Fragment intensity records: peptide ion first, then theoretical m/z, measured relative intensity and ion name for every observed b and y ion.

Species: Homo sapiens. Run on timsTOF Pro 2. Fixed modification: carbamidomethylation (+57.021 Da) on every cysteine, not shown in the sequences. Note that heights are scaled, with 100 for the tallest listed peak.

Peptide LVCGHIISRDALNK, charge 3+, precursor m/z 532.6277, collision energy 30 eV
261.156 9 "y2+" / 373.190 8 "b3+" / 374.240 7 "y3+" /
430.212 9 "b4+" / 458.764 11 "y8++" / 515.306 11 "y9++" /
560.304 9 "y5+" / 567.271 7 "b5+" / 576.303 8 "b10++" /
583.836 16 "y10++" / 611.822 6 "b11++" / 612.346 42 "y11++" /
680.355 7 "b6+" / 692.362 100 "y12++" / 716.405 9 "y6+" /
725.385 9 "b13++" / 741.896 11 "y13++" / 793.439 4 "b7+" /
803.437 9 "y7+" / 916.521 6 "y8+" / 1029.605 7 "y9+" /
1222.636 7 "b11+" / 1223.686 5 "y11+"

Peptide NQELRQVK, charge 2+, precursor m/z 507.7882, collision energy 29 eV
243.109 97 "b2+" / 530.341 96 "y4+" / 641.337 100 "b5+" /
769.395 80 "b6+" / 772.468 94 "y6+" / 868.464 46 "b7+" /
900.526 53 "y7+"

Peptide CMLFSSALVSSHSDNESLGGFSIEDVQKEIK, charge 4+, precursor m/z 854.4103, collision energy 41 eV
292.078 38 "b2+" / 372.734 25 "y6++" / 405.162 63 "b3+" /
494.769 44 "y8++" / 517.334 13 "y4+" / 552.231 37 "b4+" /
639.263 19 "b5+" / 645.393 38 "y5+" / 660.807 63 "b12++" /
696.872 39 "y12++" / 781.925 54 "y14++" / 797.332 27 "b7+" /
859.488 63 "y7+" / 910.416 30 "b8+" / 946.984 35 "y17++" /
988.531 34 "y8+" / 1004.497 100 "y18++" / 1009.485 44 "b9+" /
1101.615 24 "y9+" / 1116.543 37 "y20++" / 1160.059 22 "y21++" /
1188.647 24 "y10+" / 1203.575 44 "y22++" / 1335.715 5 "y11+" /
1449.758 28 "y13+"